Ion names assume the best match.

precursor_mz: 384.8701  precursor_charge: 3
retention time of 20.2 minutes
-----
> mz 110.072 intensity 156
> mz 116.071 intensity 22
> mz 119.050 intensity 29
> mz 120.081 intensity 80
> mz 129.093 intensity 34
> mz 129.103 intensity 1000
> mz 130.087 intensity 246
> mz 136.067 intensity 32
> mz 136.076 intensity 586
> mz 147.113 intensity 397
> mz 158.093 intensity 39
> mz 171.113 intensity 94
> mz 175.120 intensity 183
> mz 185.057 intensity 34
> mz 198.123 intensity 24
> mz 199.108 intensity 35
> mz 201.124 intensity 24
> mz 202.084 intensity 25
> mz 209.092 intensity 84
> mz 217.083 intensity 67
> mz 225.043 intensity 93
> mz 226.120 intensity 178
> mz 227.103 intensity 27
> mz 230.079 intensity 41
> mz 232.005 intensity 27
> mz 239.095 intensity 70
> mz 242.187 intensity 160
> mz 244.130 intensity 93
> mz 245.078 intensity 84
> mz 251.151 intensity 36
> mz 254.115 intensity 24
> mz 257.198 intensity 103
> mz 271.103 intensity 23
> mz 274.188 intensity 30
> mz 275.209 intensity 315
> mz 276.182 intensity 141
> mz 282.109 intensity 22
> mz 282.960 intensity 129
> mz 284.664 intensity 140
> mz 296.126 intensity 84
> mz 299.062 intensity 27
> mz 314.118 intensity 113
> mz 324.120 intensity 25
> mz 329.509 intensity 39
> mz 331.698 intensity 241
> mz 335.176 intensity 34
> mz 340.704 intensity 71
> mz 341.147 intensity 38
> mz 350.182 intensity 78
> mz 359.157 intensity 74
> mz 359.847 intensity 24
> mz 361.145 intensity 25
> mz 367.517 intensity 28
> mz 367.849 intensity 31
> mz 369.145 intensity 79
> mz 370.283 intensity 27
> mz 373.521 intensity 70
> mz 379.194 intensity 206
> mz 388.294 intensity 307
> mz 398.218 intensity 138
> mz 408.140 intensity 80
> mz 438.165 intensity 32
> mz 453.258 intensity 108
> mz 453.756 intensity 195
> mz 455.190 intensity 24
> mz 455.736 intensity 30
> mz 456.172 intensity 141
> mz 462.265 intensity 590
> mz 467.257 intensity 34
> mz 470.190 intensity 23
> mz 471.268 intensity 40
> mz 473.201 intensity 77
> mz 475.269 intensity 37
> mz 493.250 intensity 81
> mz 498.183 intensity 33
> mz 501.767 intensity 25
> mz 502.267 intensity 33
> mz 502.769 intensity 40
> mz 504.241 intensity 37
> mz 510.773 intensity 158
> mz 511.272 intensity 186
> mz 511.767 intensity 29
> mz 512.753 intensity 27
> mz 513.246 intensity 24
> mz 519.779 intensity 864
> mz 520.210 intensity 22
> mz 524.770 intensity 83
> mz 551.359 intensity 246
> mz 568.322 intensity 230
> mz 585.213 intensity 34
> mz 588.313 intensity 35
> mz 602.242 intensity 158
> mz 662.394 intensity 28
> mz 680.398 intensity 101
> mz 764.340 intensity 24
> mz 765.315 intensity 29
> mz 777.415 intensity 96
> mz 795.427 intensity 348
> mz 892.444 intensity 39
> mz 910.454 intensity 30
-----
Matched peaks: 129.103 = y1-H2O; 130.087 = y1-NH3; 136.076 = imm Y; 147.113 = y1; 202.084 = a2; 217.083 = int DE-CO; 230.079 = b2; 242.187 = int LK; 244.130 = int DK; 245.078 = int DE; 257.198 = y2-H2O; 275.209 = y2; 276.182 = y4^2; 331.698 = y5-H2O^2; 340.704 = y5^2; 341.147 = b3-NH3; 359.157 = int DKD; 370.283 = y3-H2O; 379.194 = parent-NH3^3; 388.294 = y3; 398.218 = y6^2; 408.140 = int DEY; 453.258 = y7-H2O^2; 453.756 = y7-NH3^2; 455.190 = b4-H2O; 456.172 = b4-NH3; 462.265 = y7^2; 473.201 = b4; 510.773 = y8-H2O^2; 511.272 = y8-H2O^2 M+1; 519.779 = y8^2; 551.359 = y4; 585.213 = b5-NH3; 602.242 = b5; 662.394 = y5-H2O; 680.398 = y5; 765.315 = b6; 777.415 = y6-H2O; 795.427 = y6
Putative peptide: NDKDEYLKK (almost certain)
Mods: none; Theoretical neutral mass: 1151.5823 Da; Mass error: +5.4 ppm; Matched intensity: 70%; From protein: Cilia- and flagella-associated protein 47 (CFAP47, Q6ZTR5); Organism: Homo sapiens; Observed mass: 1151.588 Da

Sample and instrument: organism=Homo sapiens. For digestion, trypsin was used. Fragmented by HCD.